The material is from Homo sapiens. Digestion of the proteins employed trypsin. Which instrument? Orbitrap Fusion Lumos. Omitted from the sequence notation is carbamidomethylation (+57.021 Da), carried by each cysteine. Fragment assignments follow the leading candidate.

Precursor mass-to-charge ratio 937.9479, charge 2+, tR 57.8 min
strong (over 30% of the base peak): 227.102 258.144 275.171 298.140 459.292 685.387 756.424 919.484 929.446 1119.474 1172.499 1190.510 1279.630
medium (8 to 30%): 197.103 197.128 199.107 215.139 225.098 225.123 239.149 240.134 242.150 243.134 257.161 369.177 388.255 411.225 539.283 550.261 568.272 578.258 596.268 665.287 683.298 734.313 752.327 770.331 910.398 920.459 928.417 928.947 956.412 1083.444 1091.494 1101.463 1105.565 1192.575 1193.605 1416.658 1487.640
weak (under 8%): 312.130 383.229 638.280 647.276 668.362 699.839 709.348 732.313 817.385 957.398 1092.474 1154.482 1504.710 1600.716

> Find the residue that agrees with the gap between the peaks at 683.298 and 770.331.
The spacing comes out at 87.033. That corresponds to serine (S), residue mass 87.032.

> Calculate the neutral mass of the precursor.
Taking the proton mass 1.00728 off the m/z and then multiplying by 2 gives 1873.881 Da.

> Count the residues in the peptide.
Its length is 16 residues.

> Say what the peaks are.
{"internal-SH-CO": 197.103, "internal-PE-CO": 199.107, "a2": 215.139, "internal-SH": 225.098, "b2-H2O": 225.123, "internal-PE": 227.102, "internal-LQ": 242.150, "b2": 243.134, "y2-H2O": 257.161, "y2-NH3": 258.144, "y2": 275.171, "internal-APE": 298.140, "internal-SHS": 312.130, "internal-APEA": 369.177, "y3": 388.255, "internal-PEAL": 411.225, "y4": 459.292, "internal-PEALQ": 539.283, "a5": 568.272, "b5-H2O": 578.258, "b5": 596.268, "b6-H2O": 665.287, "y6-NH3": 668.362, "b6": 683.298, "y6": 685.387, "y12-H2O++": 699.839, "b7-H2O": 752.327, "y7": 756.424, "b7": 770.331, "y8": 919.484, "a8": 928.417, "precursor-H2O++": 928.947, "precursor-H2O++ 13C": 929.446, "b8": 956.412, "b9-H2O": 1101.463, "y9": 1105.565, "b9": 1119.474, "b10-H2O": 1172.499, "b10": 1190.510, "y11": 1279.630, "b13": 1487.640, "b14": 1600.716}

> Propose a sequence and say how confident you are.
ELESHSSWYAPEALQK
How sure: near certain

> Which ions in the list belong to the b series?
b2, b5, b6, b7, b8, b9, b10, b13 and b14.

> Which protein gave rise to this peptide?
Stromal interaction molecule 1 (STIM1, Q13586), residues 334 to 349.